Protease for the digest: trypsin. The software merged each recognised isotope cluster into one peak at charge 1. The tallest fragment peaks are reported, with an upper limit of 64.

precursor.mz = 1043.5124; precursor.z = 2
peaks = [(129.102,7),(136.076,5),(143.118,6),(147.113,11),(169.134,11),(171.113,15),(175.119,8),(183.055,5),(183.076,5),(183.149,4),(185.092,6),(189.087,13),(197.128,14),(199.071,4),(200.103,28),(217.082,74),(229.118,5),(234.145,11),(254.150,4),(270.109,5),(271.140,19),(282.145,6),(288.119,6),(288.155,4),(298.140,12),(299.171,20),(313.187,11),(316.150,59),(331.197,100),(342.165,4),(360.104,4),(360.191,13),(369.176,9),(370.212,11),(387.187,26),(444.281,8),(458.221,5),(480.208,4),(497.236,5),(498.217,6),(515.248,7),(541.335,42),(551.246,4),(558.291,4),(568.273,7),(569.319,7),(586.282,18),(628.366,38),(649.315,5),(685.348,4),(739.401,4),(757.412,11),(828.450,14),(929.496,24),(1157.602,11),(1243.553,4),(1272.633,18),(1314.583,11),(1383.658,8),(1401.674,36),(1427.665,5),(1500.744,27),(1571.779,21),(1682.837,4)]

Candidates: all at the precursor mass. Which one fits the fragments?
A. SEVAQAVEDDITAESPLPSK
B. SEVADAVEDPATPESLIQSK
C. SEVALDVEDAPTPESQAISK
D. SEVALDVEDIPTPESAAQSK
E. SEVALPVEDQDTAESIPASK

Candidate A, SEVAQAVEDDITAESPLPSK. Looking at matched b and y ions, we get 20 for A, 5 for B, 5 for C, 5 for D and 5 for E.

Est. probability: 0.99
Peak identities: y1 at 147.113, y2 at 234.145, y3 at 331.197, y4 at 444.281, y5 at 541.335, y6 at 628.366, y7 at 757.412, y8 at 828.450, y9 at 929.496, y11 at 1157.602, y12 at 1272.633, y13 at 1401.674, y14 at 1500.744, y15 at 1571.779, b2 at 217.082, b3 at 316.150, b4 at 387.187, b5 at 515.248, b6 at 586.282, b7 at 685.348, y1-H2O at 129.102, y3-H2O at 313.187, y7-H2O at 739.401, y13-H2O at 1383.658, b2-H2O at 199.071, b3-H2O at 298.140, b4-H2O at 369.176, b5-H2O at 497.236, b5-NH3 at 498.217, b6-H2O at 568.273, a2 at 189.087, a3 at 288.155, a6 at 558.291, internal VA-CO at 143.118, internal VA at 171.113, internal SP at 185.092, internal AQ at 200.103, internal EV at 229.118, internal AES-H2O at 270.109, internal AQA at 271.140, internal AES at 288.119, internal VAQ at 299.171, internal EDD at 360.104, internal VAQA at 370.212